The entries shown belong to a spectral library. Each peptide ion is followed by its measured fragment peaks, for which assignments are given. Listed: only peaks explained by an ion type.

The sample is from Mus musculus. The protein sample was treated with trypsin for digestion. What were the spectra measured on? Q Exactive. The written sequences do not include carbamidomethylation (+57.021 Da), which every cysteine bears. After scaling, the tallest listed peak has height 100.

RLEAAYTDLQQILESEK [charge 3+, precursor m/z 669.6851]
84.045 28 E-18 immonium
84.080 23 K-17 immonium
86.097 100 L/I immonium
101.070 20 Q immonium
129.102 23 y(1)-18
136.076 29 Y immonium
147.113 13 y(1)
201.087 3 int(EA)
217.082 4 int(TD)
257.123 2 int(QQ)
363.189 13 y(3)
492.223 11 y(4)
541.310 23 b(5)
605.315 18 y(5)
704.369 14 b(6)
718.389 11 y(6)
796.386 15 y(14)-17^2+
829.422 9 y(7)-17
846.448 12 y(7)
920.448 45 b(8)
922.440 3 b(16)-17^2+
957.508 3 y(8)-17
974.511 3 y(8)
1033.542 8 b(9)
Chance of being right: 0.99